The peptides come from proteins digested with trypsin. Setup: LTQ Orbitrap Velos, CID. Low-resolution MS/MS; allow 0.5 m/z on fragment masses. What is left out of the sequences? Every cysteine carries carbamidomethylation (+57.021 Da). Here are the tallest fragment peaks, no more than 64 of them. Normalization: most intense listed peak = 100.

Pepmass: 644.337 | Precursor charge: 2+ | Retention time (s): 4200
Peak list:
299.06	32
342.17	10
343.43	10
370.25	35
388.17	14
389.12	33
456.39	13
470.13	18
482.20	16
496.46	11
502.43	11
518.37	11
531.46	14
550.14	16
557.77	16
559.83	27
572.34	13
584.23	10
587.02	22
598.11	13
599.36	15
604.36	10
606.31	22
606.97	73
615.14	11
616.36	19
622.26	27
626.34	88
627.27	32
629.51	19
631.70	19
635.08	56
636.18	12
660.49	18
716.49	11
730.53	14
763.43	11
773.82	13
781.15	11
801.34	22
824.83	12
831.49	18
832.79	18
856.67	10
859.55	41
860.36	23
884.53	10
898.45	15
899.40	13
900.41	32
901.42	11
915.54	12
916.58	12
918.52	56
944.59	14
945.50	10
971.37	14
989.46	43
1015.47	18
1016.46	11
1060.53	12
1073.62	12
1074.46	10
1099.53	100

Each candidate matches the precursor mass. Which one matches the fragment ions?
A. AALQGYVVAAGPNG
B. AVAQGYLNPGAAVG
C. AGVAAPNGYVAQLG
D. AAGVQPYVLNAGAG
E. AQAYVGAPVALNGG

Answer: C
In terms of matched b and y ions, the counts are 2 for A, 3 for B, 10 for C, 5 for D and 1 for E.

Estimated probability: 99%
Marked peaks:
ion	m/z
b12	1099.53
precursor-H2O(2+)	635.08
y9	918.52
y10	989.46
b5	370.25
b4	299.06
b10	900.41
b9	801.34
y4	388.17
b11	971.37
y11	1060.53
a5	342.17